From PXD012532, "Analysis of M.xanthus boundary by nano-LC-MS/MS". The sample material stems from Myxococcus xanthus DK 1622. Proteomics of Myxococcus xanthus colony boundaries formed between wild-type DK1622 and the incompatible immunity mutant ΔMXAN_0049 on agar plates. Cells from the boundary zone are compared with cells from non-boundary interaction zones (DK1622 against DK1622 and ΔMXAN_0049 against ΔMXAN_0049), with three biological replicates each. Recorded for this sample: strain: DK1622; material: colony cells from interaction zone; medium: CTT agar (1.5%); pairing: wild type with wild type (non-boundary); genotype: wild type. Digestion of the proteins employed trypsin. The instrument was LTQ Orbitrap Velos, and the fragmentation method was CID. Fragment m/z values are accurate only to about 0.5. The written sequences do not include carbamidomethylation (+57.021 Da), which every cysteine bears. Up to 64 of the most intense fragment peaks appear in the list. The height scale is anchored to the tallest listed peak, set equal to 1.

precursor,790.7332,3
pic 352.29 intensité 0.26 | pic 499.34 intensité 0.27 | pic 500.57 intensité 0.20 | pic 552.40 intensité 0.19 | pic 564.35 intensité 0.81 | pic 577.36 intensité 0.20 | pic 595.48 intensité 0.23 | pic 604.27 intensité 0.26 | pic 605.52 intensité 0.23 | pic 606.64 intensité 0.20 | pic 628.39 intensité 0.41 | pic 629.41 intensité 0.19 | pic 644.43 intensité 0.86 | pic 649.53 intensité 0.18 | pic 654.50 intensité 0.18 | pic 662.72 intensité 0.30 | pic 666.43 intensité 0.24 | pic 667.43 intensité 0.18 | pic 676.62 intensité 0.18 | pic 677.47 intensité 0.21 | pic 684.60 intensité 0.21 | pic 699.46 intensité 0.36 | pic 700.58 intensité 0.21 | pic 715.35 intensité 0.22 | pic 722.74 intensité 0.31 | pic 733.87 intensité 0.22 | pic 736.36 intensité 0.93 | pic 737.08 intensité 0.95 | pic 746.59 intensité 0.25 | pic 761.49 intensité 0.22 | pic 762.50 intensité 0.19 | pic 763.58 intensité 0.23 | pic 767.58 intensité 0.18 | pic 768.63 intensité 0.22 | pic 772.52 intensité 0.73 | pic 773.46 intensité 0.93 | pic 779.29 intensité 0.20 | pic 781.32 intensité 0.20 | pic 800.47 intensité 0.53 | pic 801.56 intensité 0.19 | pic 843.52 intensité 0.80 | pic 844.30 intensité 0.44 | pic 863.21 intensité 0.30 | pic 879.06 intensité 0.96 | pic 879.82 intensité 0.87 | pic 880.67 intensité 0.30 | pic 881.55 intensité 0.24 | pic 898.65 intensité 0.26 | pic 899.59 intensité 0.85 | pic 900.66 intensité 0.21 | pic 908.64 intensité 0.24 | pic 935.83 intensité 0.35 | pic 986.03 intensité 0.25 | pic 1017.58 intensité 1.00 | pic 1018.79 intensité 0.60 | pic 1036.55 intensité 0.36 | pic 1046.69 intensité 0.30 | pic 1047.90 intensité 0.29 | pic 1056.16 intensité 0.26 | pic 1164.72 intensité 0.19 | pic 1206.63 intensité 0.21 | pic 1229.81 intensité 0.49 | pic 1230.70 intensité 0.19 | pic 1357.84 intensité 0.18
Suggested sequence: FLADKDFAQQCFVTAEPIAAK
Confidence: 99%
Runners-up: none close
Formula: C108H164N26O32S | Cleavages seen: 11 of 20 | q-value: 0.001 | Organism: Myxococcus xanthus | Measured neutral mass: 2369.178 Da | Order not shown by the fragments: F1-K5, D6-F7, P17-K21
Peak annotations: y5 at 499.34 | y11++ at 604.27 | y6 at 628.39 | y6 iso1 at 629.41 | b11++ at 662.72 | y7 at 699.46 | y7 iso1 at 700.58 | b12++ at 736.36 | y14++ at 767.58 | y8 at 800.47 | y8 iso1 at 801.56 | y16++ at 898.65 | y9 at 899.59 | y9 iso1 at 900.66 | b8 at 908.64 | b9 at 1036.55 | y10 or y19-H2O++ at 1046.69 | b10 at 1164.72 | y11 at 1206.63